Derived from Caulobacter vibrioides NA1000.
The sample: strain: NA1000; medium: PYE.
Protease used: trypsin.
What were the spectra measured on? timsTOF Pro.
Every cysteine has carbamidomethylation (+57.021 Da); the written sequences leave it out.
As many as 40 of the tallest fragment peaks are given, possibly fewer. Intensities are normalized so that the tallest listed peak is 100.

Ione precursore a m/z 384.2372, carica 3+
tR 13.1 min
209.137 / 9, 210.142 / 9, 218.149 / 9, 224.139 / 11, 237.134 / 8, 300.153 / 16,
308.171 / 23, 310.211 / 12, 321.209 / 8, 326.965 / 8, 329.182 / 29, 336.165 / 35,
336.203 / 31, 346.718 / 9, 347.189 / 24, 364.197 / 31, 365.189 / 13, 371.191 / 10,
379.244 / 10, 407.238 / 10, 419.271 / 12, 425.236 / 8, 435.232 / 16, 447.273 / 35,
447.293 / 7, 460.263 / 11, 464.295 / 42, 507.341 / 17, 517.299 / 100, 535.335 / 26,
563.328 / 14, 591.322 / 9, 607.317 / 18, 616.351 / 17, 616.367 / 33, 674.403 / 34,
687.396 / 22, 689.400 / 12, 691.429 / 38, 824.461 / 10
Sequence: KVVHAVGIEAK (confidence 99%)
Formula: C52H91N15O14 | Error: +2.4 ppm | Explained intensity: 69% | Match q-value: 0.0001 | From protein: Cell shape-determining protein MreB (mreB, A0A0H3C7V4) | Location: 48-58 | Taxon: Caulobacter vibrioides | Neutral mass: 1149.690 Da | Order not fixed by the main ion series: K1-V3, A10-K11
Peak labels: {"y5": 517.299, "b4": 464.295, "b7": 691.429, "b4-17": 447.273, "b7-17": 674.403, "y6": 616.367, "VVH internal": 336.203, "y3-18": 329.182, "b5": 535.335, "y3": 347.189, "VHA internal": 308.171, "y7": 687.396, "a5": 507.341, "GIE internal": 300.153, "b3-17": 310.211, "b4-17^2": 224.139, "VVHA internal": 407.238, "GIEA internal": 371.191, "y8": 824.461, "VH-28 internal": 209.137, "y2": 218.149, "VH internal": 237.134}